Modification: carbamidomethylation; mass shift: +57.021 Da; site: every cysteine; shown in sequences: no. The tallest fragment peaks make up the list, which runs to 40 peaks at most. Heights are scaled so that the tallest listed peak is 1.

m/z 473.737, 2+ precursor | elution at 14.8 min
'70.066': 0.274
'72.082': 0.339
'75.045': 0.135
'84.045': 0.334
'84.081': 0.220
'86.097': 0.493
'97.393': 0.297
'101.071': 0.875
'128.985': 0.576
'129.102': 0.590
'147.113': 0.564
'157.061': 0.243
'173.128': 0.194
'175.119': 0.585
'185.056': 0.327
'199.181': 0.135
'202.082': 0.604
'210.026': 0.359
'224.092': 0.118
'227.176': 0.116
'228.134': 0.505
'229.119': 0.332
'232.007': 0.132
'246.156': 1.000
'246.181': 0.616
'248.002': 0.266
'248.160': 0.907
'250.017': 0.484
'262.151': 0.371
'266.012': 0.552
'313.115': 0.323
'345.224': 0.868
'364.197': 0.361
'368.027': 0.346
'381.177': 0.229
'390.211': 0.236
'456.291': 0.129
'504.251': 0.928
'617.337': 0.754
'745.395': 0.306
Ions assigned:
- 175.119: y1 +R
- 262.151: y2 +S
- 390.211: y3 +Q
- 504.251: y4 +N
- 617.337: y5 +L
- 745.395: y6 +Q
- 202.082: b2 +SN
- 364.197: y6-H2O++
- 185.056: b2-NH3
- 313.115: b3-NH3
- 84.045: immonium Q-NH3
- 86.097: immonium L/I
- 101.071: immonium Q
Candidates:
- SNQLNQSR - very strong, 99%
Elemental formula: C36H63N15O15 | Source protein: V-type proton ATPase subunit E (PLOB_00042417, A0ABN8PFW1) | Taxon: Porites lobata | Precursor neutral mass: 945.459 Da

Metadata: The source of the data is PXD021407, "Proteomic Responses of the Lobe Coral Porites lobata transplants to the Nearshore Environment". The sample material stems from Porites lobata. Sample conditions: material: coral fragment; extract: host S9 post-mitochondrial protein fraction, tryptic digest. Peptides were generated by digestion with trypsin. Run on Q Exactive, fragmented with HCD.